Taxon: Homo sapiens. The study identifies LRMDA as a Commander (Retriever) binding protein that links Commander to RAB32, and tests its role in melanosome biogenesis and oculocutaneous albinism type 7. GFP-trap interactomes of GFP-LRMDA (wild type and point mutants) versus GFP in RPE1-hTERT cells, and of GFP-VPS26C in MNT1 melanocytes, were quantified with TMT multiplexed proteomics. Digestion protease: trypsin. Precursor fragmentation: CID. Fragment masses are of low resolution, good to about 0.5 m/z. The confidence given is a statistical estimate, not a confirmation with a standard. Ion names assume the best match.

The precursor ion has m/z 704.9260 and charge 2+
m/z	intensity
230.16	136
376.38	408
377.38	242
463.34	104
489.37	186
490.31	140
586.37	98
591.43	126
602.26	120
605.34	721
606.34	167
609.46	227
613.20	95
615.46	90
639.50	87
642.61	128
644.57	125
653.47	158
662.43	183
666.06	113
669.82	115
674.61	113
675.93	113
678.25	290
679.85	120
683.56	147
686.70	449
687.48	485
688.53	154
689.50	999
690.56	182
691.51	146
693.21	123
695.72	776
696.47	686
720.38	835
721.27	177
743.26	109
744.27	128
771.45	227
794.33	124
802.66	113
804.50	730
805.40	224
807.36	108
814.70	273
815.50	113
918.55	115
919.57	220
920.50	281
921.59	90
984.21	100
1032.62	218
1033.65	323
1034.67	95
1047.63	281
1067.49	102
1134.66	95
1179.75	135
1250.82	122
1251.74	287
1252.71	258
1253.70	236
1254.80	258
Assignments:
  376.38 y1
  489.37 y2
  689.50 y4
  804.50 y5
  919.57 y6
  1032.62 y7
  490.31 b2
  605.34 b3
  720.38 b4
  807.36 b5
  920.50 b6
  1033.65 b7
  695.72 prec-18^2
  606.34 b3 13C
  690.56 y4 13C
  721.27 b4 13C
  805.40 y5 13C
  921.59 b6 13C
  1034.67 b7 13C
Suggested sequence: (tmt)-FLDDSILK(tmt) (99%)
Mods: a TMT 6/10/11-plex tag on the N-terminus and a TMT 6/10/11-plex tag on K8; Elemental formula: C60[13C]8H111N11[15N]2O18; Monoisotopic mass: 1407.8379 Da; Error: -0.3 ppm; Intensity explained: 46%; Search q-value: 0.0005; From protein: Sacsin (SACS, Q9NZJ4); Location: 1993-2000